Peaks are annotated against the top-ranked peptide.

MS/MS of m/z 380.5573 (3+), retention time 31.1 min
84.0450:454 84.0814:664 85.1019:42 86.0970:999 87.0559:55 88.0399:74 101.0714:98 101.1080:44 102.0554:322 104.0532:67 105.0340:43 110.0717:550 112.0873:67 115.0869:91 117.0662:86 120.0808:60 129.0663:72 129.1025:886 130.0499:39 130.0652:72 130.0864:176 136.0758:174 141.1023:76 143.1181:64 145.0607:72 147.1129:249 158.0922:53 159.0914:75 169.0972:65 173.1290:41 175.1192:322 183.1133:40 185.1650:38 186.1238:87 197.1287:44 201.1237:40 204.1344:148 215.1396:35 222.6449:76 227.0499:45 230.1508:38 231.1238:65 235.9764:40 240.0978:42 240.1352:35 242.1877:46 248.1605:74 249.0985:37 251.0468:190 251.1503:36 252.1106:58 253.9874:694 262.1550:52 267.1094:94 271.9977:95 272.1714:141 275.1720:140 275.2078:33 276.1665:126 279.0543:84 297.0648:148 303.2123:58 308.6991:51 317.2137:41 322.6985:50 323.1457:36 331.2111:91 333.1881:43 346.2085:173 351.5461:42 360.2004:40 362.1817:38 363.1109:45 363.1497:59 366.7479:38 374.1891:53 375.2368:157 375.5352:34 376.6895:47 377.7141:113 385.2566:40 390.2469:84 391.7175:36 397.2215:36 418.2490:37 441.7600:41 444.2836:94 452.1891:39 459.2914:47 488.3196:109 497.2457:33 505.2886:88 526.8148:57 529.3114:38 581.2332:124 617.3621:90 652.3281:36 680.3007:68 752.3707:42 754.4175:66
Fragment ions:
175.12	y1
276.17	y2
375.24	y3
488.32	y4
617.36	y5
754.42	y6
377.71	y6++
441.76	y7++
526.81	y9++
351.55	y9+++
145.06	b2
262.16	b5++
158.09	y1-NH3
240.14	b3-H2O
505.29	b5-H2O
117.07	a2
230.15	a3
84.05	imm. E-H2O
84.08	imm. K-NH3
86.10	imm. L/I
101.11	imm. K
102.06	imm. E
110.07	imm. H
112.09	imm. R-NH3
Proposed peptide: SGLKHELVTR - 99%
Formula: C49H86N16O15
Bond coverage: 9 of 9
Another precursor seems to contribute: ANHEEVLAAGK [z=3] - y1 147.11, y2 204.13, y3 275.17, b3 323.15, y4 346.21, b4 452.19, y5 459.29, b5 581.23, b6 680.30

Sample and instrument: The study covers Homo sapiens and Mus musculus. The protein sample was treated with trypsin for digestion. MS/MS acquired on Q Exactive.